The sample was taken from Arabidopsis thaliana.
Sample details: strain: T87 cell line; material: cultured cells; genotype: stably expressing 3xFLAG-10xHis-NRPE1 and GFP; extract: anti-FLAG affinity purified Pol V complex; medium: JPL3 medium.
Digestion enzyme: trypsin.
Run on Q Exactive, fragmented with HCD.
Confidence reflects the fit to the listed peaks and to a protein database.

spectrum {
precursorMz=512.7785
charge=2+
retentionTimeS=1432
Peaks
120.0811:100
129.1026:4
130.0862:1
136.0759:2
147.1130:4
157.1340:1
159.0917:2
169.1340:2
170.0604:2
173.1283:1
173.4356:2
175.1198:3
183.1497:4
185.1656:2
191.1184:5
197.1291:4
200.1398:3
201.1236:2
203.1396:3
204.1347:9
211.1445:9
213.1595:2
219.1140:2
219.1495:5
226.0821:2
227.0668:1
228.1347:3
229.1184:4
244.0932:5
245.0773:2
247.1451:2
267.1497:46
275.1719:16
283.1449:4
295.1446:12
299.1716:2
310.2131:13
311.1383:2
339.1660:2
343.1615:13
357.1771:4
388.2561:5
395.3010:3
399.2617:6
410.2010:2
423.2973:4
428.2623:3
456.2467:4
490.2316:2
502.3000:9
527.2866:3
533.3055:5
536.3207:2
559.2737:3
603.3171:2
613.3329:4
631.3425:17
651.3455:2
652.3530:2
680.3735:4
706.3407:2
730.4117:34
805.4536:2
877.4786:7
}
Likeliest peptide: FFVENIAGK
Match confidence: high, 99%
Lower-ranked matches: none in contention
Chemical formula: C49H73N11O13; Calculated mass: 1023.5389 Da; Share of listed intensity explained: 75%; Bond coverage: 8 of 8; Order not shown by the fragments: none
Marked peaks: 120.0811 -> Imm-F; 267.1497 -> a2; 730.4117 -> y7; 631.3425 -> y6; 275.1719 -> y3; 343.1615 -> internal-VEN; 295.1446 -> b2; 204.1347 -> y2; 502.3000 -> y5; 877.4786 -> y8; 388.2561 -> y4; 219.1495 -> internal-FV-CO; 244.0932 -> internal-EN; 229.1184 -> internal-VE; 147.1130 -> y1; 129.1026 -> y1-H2O; 456.2467 -> internal-VENI; 357.1771 -> internal-ENI; 613.3329 -> y6-H2O; 200.1398 -> internal-NI-CO; 228.1347 -> internal-NI; 339.1660 -> internal-ENI-H2O; 201.1236 -> internal-VE-CO; 247.1451 -> internal-FV; 490.2316 -> internal-FVEN; 299.1716 -> internal-NIA; 226.0821 -> internal-EN-H2O; 130.0862 -> y1-NH3